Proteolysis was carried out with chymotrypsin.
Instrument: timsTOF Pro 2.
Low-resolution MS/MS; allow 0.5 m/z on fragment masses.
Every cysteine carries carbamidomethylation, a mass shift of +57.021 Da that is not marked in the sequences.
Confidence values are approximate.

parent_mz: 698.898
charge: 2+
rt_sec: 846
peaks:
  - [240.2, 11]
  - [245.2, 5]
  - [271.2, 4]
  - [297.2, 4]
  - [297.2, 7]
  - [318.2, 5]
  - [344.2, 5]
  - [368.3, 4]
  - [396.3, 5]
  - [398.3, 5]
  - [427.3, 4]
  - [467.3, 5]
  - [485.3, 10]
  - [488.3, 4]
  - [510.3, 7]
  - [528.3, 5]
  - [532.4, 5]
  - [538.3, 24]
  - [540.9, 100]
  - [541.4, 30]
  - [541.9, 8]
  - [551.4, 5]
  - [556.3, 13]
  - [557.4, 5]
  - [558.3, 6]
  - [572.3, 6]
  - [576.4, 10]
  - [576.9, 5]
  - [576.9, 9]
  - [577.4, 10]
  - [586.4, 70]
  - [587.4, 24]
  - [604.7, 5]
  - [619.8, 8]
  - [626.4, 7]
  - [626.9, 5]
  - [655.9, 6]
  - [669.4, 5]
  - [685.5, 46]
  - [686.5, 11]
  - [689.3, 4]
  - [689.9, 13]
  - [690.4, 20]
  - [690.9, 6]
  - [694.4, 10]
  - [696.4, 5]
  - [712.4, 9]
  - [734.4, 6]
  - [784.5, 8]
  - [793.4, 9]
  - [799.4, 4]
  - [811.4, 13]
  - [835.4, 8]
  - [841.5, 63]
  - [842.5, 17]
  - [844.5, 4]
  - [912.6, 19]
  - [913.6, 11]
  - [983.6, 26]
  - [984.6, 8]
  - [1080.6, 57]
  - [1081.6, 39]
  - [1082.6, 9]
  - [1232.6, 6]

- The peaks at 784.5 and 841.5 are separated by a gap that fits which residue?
  Peak-to-peak difference 57.0; matches glycine (G), residue mass 57.0.

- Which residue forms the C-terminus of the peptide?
  The residue is lysine (K).

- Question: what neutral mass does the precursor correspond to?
  (m/z − 1.00728) × 2 = 1395.781 Da.

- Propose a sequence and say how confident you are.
  SGTAPAAGVVPSRVK
Match confidence: 0.99

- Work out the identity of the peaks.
  y5+ 586.4, y6+ 685.5, y7+ 784.5, y8+ 841.5, y9+ 912.6, y10+ 983.6, y11+ 1080.6, y11++ 540.9, y13++ 626.9, b6+ 485.3, b7+ 556.3, b9+ 712.4, b10+ 811.4, b5-H2O+ 396.3, b6-H2O+ 467.3, b7-H2O+ 538.3, b9-H2O+ 694.4, b10-H2O+ 793.4, b14-H2O+ 1232.6, a7+ 528.3, y12++ or b13++ 576.4, precursor-H2O++ 689.9, b7+ 13C 557.4, y5+ 13C 587.4, y6+ 13C 686.5, y8+ 13C 842.5, y9+ 13C 913.6, y10+ 13C 984.6, y11+ 13C 1081.6

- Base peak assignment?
  That's y11++ at m/z 540.9, in other words the last 11 residues (PAAGVVPSRVK), charge 2+.